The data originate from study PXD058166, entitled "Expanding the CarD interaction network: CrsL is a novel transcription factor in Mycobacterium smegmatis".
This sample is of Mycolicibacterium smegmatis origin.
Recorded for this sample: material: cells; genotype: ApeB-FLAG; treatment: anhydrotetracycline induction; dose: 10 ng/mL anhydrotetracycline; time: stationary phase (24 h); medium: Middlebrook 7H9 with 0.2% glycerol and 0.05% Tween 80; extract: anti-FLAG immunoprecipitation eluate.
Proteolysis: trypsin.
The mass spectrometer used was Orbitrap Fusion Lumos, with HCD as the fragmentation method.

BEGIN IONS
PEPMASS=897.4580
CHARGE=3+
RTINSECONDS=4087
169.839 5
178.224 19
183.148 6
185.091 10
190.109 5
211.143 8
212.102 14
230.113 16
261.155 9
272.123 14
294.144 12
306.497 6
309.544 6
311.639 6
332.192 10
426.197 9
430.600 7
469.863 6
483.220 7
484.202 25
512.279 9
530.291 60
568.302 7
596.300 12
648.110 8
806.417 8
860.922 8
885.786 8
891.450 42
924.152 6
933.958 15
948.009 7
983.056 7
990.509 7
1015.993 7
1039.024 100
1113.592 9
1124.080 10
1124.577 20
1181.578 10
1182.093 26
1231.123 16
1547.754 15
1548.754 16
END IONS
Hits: {"QTVDGLPLFSAFWDRNAEIPTAGGK": "90%"}
PTMs: none; Elemental formula: C122H184N32O37; Precursor error: +0.8 ppm; From protein: Glycosyl hydrolase family protein 76 (MSMEG_0740, A0QQF8); Protein's organism: Mycolicibacterium smegmatis
Peak labels: {"internal LP-28": 183.148, "internal LP": 211.143, "b2-18": 212.102, "b2": 230.113, "y3": 261.155, "internal VDG": 272.123, "y4": 332.192, "b4-18": 426.197, "b5-18": 483.220, "b5-17": 484.202, "y6-18": 512.279, "y6": 530.291, "b6-18": 596.300, "prec-18^3": 891.450, "y17^2": 933.958, "y18^2": 990.509, "b18-17^2": 1015.993, "y19^2": 1039.024, "y11": 1113.592, "y21^2": 1124.080, "y21^2 M+1": 1124.577, "y22^2": 1181.578, "y23^2": 1231.123}